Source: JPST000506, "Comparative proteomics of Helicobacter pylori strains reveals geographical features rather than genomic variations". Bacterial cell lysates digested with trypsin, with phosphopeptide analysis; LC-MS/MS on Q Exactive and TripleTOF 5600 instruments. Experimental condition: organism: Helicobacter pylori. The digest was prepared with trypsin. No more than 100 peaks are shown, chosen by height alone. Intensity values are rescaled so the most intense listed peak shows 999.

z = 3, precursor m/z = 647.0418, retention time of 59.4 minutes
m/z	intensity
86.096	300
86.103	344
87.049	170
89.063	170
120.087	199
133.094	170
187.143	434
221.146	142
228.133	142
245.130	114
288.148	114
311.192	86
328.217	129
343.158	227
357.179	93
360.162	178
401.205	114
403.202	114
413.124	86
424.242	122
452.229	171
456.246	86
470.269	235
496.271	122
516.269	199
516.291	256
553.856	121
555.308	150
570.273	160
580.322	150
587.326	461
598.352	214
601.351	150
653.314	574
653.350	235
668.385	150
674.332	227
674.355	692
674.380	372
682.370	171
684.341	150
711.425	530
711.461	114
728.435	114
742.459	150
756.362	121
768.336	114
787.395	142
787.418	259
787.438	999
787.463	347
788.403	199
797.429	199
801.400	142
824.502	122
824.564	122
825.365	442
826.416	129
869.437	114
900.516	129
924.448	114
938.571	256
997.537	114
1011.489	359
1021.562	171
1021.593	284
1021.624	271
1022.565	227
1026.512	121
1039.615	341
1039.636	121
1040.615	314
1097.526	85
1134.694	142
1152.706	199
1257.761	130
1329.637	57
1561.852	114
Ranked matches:
  KLNEIILNTILSALNNR [near certain]
PTMs: none
Chemical formula: C85H151N25O26
Precursor error: -11.7 ppm
Cleavages seen: 9 of 16
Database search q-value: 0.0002
Ion assignments: 787.438: y7, 674.355: y6, 711.425: b6, 587.326: y5, 1039.615: b9, 1040.615: b9 iso1, 86.096: imm. L/I, 1021.593: b9-H2O, 516.291: y4, 938.571: b8, 598.352: b5, 1152.706: b10, 668.385: b12-NH3^2+, 1134.694: b10-H2O, 900.516: y8, 403.202: y3, 357.179: LNE internal